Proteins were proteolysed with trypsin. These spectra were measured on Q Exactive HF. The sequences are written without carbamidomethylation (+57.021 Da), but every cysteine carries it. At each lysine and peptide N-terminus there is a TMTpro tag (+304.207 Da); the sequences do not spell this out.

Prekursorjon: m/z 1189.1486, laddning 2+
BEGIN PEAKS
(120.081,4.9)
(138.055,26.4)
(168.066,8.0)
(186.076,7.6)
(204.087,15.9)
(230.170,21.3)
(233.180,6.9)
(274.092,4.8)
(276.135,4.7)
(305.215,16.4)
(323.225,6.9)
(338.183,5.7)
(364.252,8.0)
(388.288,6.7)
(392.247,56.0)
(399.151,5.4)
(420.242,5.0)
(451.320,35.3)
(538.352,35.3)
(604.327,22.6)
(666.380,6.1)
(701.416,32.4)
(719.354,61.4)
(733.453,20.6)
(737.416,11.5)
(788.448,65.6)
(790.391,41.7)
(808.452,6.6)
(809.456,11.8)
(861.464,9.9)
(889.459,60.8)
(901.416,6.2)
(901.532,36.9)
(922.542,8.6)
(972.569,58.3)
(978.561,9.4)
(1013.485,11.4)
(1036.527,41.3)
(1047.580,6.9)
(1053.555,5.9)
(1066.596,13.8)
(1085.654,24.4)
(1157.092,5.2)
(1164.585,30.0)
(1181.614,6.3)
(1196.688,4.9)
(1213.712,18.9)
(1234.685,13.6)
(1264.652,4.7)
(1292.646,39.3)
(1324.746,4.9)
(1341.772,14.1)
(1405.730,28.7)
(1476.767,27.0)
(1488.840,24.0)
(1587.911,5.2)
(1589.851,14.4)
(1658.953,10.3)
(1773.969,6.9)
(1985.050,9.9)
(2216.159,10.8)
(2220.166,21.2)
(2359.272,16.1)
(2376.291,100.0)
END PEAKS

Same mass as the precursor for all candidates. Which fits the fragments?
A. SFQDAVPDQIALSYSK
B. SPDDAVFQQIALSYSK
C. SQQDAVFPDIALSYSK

Candidate B. b and y ion matches: 14 for A, 24 for B and 12 for C.

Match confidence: high, 99%
Ions assigned: 120.081: imm(F) | 276.135: internal FQ | 305.215: tag ion | 364.252: a1 | 392.247: b1 | 399.151: internal PDDA | 451.320: y1 | 538.352: y2 | 604.327: b3 | 701.416: y3 | 719.354: b4 | 788.448: y4 | 790.391: b5 | 861.464: a6 | 889.459: b6 | 901.532: y5 | 972.569: y6 | 1036.527: b7 | 1085.654: y7 | 1164.585: b8 | 1196.688: y8-NH3 | 1213.712: y8 | 1264.652: a9 | 1292.646: b9 | 1324.746: y9-NH3 | 1341.772: y9 | 1405.730: b10 | 1476.767: b11 | 1488.840: y10 | 1587.911: y11 | 1589.851: b12 | 1658.953: y12 | 1773.969: y13